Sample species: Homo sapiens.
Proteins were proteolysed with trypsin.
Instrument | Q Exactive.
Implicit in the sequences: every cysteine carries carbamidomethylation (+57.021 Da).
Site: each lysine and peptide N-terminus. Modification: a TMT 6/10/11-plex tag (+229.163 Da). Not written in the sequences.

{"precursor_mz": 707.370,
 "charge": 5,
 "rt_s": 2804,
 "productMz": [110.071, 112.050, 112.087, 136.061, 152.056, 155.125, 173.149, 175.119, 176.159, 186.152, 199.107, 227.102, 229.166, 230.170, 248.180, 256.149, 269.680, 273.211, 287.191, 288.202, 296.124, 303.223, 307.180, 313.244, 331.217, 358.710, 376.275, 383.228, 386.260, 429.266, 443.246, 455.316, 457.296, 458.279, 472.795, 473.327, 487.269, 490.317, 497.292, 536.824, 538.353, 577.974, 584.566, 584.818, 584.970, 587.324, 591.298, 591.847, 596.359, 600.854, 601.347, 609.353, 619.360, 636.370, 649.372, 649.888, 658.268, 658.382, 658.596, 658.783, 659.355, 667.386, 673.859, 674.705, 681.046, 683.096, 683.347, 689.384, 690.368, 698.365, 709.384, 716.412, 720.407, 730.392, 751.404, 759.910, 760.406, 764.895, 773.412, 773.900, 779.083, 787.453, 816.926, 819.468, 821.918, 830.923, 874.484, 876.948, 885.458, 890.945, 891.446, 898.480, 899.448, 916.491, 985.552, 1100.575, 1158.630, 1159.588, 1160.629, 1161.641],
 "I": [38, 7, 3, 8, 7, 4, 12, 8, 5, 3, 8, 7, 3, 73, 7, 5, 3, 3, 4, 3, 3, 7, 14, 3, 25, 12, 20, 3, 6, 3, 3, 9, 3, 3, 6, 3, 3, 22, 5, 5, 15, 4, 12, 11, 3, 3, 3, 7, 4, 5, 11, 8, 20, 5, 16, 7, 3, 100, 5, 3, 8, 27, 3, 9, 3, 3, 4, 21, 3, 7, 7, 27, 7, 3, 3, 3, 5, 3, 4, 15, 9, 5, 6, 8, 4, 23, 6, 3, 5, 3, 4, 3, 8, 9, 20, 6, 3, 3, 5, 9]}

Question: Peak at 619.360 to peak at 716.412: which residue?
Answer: A residue mass of 97.053, that of proline (P), matches the observed gap of 97.052.

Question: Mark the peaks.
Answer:
376.275 y1
490.317 y2
619.360 y3
716.412 y4
358.710 y4 2+
787.453 y5
874.484 y6
1100.575 y8
458.279 b2
587.324 b3
472.795 b4 2+
536.824 b5 2+
601.347 b6 2+
709.384 b8 2+
773.900 b9 2+
830.923 b10 2+
899.448 b11 2+
751.404 b13 3+
819.468 y11-H3PO4 2+
764.895 b9-H2O 2+
821.918 b10-H2O 2+
890.945 b11-NH3 2+
331.217 a1
730.392 internal-KQED
110.071 imm H
230.170 intact tag
891.446 b11-NH3 2+ isotope

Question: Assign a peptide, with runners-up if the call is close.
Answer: EVEKQEDTENHPKT[Phospho]PESAPENK (confidence 0.90)